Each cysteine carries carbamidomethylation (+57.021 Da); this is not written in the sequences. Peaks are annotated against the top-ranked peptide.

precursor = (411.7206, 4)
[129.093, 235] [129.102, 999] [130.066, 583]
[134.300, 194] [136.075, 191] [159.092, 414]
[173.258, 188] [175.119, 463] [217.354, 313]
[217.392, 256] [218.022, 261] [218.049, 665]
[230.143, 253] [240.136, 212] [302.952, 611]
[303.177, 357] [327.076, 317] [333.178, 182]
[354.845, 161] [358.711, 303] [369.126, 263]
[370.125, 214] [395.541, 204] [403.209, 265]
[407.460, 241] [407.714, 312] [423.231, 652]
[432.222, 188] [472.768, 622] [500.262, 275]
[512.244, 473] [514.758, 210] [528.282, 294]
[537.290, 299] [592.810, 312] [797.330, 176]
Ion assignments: 175.119 -> y1 +R | 230.143 -> y3^2 +QR | 358.711 -> y5^2 +KE | 423.231 -> y6^2 +E | 472.768 -> y7^2 +V | 537.290 -> y8^2 +E | 528.282 -> y8-H2O^2 | 592.810 -> y9-NH3^2 | 240.136 -> b2-NH3 | 407.460 -> precursor-NH3^4 | 159.092 -> W immonium | 407.714 -> precursor-NH3^4+i
Peptide candidates:
  KQWQEVEKEQRR | 99%
Modifications: none
Error: -0.4 ppm
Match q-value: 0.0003
Observed mass: 1642.853 Da
Order not fixed by the main ion series: K1-Q4, K8-E9, Q10-R11

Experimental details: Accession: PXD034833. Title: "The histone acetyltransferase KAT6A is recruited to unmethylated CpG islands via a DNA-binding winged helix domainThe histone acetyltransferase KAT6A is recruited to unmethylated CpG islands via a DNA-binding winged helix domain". The analysed material came from Homo sapiens. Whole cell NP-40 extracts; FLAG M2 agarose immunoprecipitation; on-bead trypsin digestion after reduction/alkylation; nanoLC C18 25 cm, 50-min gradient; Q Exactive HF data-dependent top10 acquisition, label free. Sample conditions: strain: HEK293; material: cells; extract: FLAG immunoprecipitation. Peptides were generated by digestion with trypsin. Fragmentation by HCD; spectra measured on Q Exactive HF.